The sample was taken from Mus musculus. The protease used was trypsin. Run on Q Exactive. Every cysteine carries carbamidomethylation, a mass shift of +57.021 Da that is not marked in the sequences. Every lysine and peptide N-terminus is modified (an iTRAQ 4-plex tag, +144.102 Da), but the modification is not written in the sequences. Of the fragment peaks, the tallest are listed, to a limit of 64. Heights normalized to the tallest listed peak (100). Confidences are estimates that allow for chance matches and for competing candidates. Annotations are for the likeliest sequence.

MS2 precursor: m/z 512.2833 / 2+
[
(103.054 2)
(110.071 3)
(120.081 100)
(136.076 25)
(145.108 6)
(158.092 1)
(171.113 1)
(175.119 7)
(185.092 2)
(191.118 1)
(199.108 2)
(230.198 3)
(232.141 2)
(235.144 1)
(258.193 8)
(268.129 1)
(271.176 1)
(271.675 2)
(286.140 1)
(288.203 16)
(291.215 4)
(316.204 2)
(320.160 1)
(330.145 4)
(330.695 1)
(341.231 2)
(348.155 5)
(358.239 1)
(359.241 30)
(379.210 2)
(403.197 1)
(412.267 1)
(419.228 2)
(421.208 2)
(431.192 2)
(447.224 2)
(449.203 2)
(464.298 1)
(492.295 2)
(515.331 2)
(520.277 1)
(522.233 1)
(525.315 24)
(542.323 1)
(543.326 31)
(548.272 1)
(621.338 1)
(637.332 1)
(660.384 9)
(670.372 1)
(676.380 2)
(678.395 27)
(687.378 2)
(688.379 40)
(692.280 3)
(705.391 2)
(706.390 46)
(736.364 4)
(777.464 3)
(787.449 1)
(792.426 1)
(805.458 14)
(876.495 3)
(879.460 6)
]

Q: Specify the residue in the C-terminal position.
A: Residue: arginine (R).

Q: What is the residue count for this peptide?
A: 7 amino acid residues.

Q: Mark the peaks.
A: 120.081 (immonium F), 288.203 (y2), 175.119 (y1), 145.108 (tag ion), 736.364 (b5), 232.141 (b1), 379.210 (b2), 492.295 (b3), 158.092 (y1-NH3), 271.176 (y2-NH3), 792.426 (y6), 621.338 (b4), 464.298 (a3)

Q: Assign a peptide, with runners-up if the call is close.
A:
* SFLEDIR (98%)

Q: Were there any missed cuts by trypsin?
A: None present.

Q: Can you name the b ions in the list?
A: b1, b2, b3, b4 and b5.